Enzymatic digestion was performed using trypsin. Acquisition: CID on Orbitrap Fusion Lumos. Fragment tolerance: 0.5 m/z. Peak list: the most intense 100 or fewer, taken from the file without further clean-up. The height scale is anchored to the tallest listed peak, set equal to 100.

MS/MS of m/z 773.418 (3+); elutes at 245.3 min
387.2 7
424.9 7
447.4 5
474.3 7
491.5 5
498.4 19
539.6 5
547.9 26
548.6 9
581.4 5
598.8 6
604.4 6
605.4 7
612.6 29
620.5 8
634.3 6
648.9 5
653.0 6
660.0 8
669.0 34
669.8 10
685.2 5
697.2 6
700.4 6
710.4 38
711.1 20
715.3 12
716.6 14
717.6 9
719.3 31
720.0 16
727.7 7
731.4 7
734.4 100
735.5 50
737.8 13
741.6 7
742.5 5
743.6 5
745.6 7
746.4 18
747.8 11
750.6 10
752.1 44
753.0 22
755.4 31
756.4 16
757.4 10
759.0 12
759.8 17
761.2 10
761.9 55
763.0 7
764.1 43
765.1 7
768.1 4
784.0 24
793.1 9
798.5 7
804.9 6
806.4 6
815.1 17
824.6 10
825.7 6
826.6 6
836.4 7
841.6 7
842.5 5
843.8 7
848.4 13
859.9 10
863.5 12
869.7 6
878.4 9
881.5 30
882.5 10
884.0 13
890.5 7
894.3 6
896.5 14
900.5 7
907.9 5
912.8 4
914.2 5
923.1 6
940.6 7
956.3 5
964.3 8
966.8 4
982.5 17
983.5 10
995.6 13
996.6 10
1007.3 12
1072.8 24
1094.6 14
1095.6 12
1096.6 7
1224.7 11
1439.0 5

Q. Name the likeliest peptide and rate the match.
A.
* (+229.16)-VFQPFFVELTM(+15.99)PYSVIR - 0.99

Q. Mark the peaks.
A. y3 (387.2), y4 (474.3), y9^2+ (548.6), b3 (604.4), b8^2+ or y10^2+ (612.6), b9^2+ (669.0), b10-H2O^2+ (710.4), b10^2+ (719.3), y6 (734.4), y6 isotope (735.5), b11-H2O^2+ (784.0), b11^2+ (793.1), b12^2+ (841.6), b5 (848.4), y7-H2O (863.5), y7 (881.5), y7 isotope (882.5), b13^2+ (923.1), y8 (982.5), y8 isotope (983.5), b6 or y16^2+ (995.6), b16^2+ (1072.8), b7 (1094.6), y10 (1224.7)

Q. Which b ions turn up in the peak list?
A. b3, b5, b7, b9, b10, b11, b12, b13 and b16.

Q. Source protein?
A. Alpha-2-macroglobulin (A2M, Q7SIH1, Bos taurus), residues 790 to 806.